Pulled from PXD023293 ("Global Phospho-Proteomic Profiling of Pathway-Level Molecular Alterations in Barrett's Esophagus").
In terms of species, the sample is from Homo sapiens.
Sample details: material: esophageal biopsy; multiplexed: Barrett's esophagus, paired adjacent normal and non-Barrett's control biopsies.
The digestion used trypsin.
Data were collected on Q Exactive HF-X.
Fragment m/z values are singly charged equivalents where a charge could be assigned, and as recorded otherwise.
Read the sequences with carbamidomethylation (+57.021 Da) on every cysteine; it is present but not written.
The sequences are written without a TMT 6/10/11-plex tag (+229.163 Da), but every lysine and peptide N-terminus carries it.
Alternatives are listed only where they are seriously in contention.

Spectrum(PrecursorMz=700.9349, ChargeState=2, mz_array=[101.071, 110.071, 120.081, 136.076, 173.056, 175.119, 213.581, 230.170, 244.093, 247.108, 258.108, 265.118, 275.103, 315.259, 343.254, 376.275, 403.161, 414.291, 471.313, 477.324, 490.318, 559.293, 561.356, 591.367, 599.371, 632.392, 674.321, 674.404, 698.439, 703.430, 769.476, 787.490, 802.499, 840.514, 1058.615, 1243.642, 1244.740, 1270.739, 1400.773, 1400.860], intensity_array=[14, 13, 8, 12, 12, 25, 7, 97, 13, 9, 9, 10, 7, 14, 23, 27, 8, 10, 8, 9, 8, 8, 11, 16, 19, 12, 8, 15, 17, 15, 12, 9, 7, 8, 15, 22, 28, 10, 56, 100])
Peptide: IAGQVAAANK
Estimated confidence: confident
Modifications: only the fixed ones
Molecular formula: C56[13C]8H111N15[15N]2O17
Calculated mass: 1399.8553 Da
Intensity explained: 57%
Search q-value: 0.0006
Protein: Small ribosomal subunit protein eS19 (RPS19, P39019)
Location: 134-143
Protein's organism: Homo sapiens
Neutral mass: 1399.855 Da
Peak labels: 376.275 -> y1, 490.318 -> y2, 561.356 -> y3, 632.392 -> y4, 703.430 -> y5, 802.499 -> y6, 1058.615 -> y9, 343.254 -> b1, 414.291 -> b2, 471.313 -> b3, 599.371 -> b4, 698.439 -> b5, 769.476 -> b6, 840.514 -> b7, 315.259 -> a1, 1400.860 -> prec, 101.071 -> imm(Q), 230.170 -> intact tag